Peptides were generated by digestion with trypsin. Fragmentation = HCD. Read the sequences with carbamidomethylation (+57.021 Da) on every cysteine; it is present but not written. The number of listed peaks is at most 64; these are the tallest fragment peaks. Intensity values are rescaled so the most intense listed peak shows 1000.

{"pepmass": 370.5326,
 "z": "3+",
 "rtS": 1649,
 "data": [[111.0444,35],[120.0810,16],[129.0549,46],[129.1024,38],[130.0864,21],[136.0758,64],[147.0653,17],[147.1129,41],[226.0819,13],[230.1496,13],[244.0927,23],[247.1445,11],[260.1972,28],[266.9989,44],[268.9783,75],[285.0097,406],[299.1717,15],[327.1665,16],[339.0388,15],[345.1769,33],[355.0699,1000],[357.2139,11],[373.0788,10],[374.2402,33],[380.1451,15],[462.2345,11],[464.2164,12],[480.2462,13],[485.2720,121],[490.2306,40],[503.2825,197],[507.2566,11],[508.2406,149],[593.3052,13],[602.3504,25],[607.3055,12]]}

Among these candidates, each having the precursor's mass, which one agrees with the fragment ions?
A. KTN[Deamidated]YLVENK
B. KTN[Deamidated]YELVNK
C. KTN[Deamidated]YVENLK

(C)

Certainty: 0.99
Labelled peaks: y1 at 147.1129 | y2 at 260.1972 | y3 at 374.2402 | y4 at 503.2825 | y5 at 602.3504 | b2 at 230.1496 | b3 at 345.1769 | b4 at 508.2406 | b5 at 607.3055 | y1-18 at 129.1024 | y1-17 at 130.0864 | y3-17 at 357.2139 | y4-18 at 485.2720 | b3-18 at 327.1665 | b4-18 at 490.2306 | a4 at 480.2462 | internal-TN[Deamidated]Y at 380.1451 | imm. Y at 136.0758